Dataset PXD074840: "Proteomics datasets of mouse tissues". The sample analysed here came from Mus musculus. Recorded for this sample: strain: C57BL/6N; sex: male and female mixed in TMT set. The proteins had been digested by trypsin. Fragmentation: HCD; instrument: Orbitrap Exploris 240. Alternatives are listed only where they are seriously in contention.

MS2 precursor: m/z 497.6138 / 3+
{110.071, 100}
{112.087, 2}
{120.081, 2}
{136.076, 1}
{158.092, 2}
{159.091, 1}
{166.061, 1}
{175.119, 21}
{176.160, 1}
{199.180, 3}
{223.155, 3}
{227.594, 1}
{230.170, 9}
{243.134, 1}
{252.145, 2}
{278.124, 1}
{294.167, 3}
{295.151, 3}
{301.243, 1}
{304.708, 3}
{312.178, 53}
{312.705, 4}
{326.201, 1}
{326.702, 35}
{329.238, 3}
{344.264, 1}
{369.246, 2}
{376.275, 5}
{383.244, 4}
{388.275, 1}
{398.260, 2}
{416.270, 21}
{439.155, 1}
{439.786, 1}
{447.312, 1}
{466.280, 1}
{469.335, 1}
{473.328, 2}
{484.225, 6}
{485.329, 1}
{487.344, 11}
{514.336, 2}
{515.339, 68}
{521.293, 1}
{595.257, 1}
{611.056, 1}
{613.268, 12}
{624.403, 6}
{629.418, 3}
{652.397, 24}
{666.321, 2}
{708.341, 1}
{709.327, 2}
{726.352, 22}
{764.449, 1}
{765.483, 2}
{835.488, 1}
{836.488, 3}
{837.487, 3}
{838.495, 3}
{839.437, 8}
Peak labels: Imm-H at 110.071 | Imm-R-17 at 112.087 | y1-17 at 158.092 | y1 at 175.119 | cleaved tag at 230.170 | int. IE at 243.134 | y2-18 at 294.167 | y2-17 at 295.151 | a1 at 301.243 | y2 at 312.178 | b4^2 at 326.702 | b1 at 329.238 | b5^2 at 383.244 | a2 at 388.275 | b2-18 at 398.260 | b2 at 416.270 | int. EGDH at 439.155 | b6^2 at 439.786 | y4 at 484.225 | a3 at 487.344 | b3 at 515.339 | y5-18 at 595.257 | y5 at 613.268 | a4 at 624.403 | b4 at 652.397 | y6-18 at 708.341 | y6-17 at 709.327 | y6 at 726.352 | b5 at 765.483 | y7 at 839.437
Candidate peptides:
1. [TMT6plex]-VSVHIIEGDHR (confidence 0.99)
Chemical formula: C62[13C]4H108N19[15N]O19; Backbone bonds with an ion: 9 of 10; Protein match: Fatty acid synthase (Fasn, P19096); Measured neutral mass: 1489.820 Da; Order not fixed by the main ion series: G8-D9